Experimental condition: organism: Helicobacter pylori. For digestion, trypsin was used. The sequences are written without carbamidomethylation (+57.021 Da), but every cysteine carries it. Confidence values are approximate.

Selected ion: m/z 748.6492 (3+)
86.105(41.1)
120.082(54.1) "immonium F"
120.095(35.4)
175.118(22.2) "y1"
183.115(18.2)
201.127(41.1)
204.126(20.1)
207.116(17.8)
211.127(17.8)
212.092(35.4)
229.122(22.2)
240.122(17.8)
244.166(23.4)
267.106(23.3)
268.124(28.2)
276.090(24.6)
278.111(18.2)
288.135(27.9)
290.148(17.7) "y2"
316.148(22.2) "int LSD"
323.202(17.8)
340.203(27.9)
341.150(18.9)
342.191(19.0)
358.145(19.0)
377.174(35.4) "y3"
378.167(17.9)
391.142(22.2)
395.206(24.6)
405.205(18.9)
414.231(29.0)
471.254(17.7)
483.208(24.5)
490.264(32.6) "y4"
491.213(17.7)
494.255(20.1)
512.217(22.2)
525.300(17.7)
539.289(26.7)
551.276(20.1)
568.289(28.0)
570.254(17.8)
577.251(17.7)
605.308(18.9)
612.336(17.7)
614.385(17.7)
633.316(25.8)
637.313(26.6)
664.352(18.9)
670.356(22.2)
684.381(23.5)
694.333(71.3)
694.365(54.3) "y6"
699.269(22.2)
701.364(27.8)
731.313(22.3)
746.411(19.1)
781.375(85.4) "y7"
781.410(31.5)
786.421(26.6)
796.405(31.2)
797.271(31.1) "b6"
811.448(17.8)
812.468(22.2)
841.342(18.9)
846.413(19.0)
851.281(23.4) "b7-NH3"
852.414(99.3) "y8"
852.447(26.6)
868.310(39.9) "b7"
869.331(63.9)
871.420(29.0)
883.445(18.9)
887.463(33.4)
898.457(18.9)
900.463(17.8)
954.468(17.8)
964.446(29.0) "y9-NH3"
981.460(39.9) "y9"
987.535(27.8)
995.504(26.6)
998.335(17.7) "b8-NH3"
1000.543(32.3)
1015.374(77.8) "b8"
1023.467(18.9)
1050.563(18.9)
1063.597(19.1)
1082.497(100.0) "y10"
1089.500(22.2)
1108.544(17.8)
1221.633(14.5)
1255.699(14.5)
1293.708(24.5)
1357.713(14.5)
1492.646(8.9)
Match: M[Oxidation]QENYDAFFTEASGFLSDR 99%
Mods: oxidation on M1
Precursor mass error: -9.8 ppm
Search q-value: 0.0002
Protein: D-lactate dehydrogenase (cytochrome) (HG562_05985, A0AAE7P8G0)
Residues the ladder does not order: M1-D6, G14-F15